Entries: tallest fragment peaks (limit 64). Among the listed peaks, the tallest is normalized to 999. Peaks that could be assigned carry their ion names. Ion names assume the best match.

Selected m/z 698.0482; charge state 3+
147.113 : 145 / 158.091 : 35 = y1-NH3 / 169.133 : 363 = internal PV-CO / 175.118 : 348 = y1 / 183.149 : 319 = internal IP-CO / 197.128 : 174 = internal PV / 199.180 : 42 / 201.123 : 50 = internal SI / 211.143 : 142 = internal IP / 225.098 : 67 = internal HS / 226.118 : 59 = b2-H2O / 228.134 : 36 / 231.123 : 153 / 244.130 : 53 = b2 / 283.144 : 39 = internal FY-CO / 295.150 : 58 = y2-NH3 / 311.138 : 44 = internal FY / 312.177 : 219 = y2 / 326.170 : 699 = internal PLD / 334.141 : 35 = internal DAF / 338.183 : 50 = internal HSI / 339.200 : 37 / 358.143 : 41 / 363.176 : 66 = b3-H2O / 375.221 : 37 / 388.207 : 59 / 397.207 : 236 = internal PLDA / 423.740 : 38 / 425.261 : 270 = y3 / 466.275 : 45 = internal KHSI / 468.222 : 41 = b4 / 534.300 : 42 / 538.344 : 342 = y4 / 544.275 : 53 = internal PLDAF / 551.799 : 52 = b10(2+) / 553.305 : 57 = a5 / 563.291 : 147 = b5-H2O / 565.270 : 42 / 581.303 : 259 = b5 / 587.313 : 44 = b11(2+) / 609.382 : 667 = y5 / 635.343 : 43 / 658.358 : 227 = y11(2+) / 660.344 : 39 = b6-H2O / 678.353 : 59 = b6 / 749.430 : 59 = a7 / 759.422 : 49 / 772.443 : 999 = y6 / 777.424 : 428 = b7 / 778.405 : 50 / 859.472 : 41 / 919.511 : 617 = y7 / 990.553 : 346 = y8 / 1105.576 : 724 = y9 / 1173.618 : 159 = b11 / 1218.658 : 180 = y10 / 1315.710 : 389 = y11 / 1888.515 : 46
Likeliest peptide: DKHSIPVPLDAFYALIHR
Confidence: 99%
PTMs: none | Mass error: -1.8 ppm | Matched intensity: 91% | Backbone bonds with an ion: 15 of 17

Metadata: Digestion: trypsin.